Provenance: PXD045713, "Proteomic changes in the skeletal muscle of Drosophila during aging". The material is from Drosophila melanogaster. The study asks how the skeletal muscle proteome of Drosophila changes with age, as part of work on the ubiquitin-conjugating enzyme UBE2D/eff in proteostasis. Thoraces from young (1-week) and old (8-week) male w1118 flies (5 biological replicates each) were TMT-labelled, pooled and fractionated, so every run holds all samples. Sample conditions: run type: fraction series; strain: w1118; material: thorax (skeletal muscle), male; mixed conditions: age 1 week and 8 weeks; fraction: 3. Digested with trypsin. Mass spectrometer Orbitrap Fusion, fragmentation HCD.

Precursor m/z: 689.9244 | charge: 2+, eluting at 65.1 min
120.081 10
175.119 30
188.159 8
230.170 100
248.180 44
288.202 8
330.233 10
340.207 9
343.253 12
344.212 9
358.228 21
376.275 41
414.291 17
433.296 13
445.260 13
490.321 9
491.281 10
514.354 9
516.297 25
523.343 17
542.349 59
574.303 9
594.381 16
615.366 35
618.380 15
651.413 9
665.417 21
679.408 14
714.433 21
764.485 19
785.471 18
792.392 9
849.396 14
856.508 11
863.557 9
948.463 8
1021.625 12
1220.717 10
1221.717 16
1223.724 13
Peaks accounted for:
| m/z | ion |
|---|---|
| 120.08 | Imm-F |
| 230.17 | cleaved tag |
| 330.23 | a1 |
| 358.23 | b1 |
| 376.28 | y1 |
| 445.26 | b2 |
| 516.30 | b3 |
| 523.34 | y2 |
| 594.38 | y3 |
| 615.37 | b4 |
| 665.42 | y4 |
| 714.43 | b5 |
| 764.49 | y5 |
| 785.47 | b6 |
| 856.51 | b7 |
| 863.56 | y6 |
| 1021.63 | y8 |
Candidate: [TMT6plex]-QSAVVAAFK[TMT6plex]
How sure: 0.99
Runners-up: none close
Monoisotopic mass: 1377.8386 Da
Precursor error: -3.1 ppm
Matched intensity: 53%
Bonds covered: 8 of 8
Source protein: alpha-1,2-Mannosidase (alpha-Man-Ib, Q9VAP8)
Order not shown by the fragments: none